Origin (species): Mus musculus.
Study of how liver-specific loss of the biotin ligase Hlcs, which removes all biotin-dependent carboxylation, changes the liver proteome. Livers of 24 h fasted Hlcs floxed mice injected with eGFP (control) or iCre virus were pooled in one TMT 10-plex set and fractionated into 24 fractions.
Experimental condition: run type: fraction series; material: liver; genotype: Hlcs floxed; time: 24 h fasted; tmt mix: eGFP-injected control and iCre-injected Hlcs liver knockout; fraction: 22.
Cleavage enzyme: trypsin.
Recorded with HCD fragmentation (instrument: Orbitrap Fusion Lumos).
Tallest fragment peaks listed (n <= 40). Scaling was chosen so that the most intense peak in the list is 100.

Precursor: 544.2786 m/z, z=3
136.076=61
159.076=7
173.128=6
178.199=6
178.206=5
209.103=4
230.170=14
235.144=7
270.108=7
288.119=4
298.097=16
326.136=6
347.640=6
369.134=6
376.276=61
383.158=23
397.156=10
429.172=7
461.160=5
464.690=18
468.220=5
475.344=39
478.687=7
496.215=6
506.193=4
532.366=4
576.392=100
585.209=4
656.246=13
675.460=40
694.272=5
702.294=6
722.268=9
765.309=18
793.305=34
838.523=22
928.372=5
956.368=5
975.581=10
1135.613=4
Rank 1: ASEAHC[+57.0215]HYVTVK[+229.1629]
Conf.: confident
Alternative assignments: none
Modified residues: carbamidomethylation on C6 and a TMT 6/10/11-plex tag on K12; Formula: C68[13C]4H112N19[15N]O21S; Monoisotopic mass: 1629.8136 Da; Mass error: +0.2 ppm; Share of listed intensity explained: 82%; Bonds covered: 9 of 11; Measured neutral mass: 1629.814 Da
Marked peaks:
imm. Y: 136.076
b2: 159.076
int(AH): 209.103
cleaved tag: 230.170
b3-H2O: 270.108
b3: 288.119
int(HC[+57.0215]): 298.097
int(AHC[+57.0215]): 369.134
y1: 376.276
b7++: 397.156
int(C[+57.0215]HY): 461.160
a5: 468.220
y2: 475.344
b8++: 478.687
b5: 496.215
int(AHC[+57.0215]H): 506.193
y3: 576.392
b6: 656.246
y4: 675.460
a7: 765.309
b7: 793.305
y5: 838.523
a8: 928.372
b8: 956.368
y6: 975.581
y7: 1135.613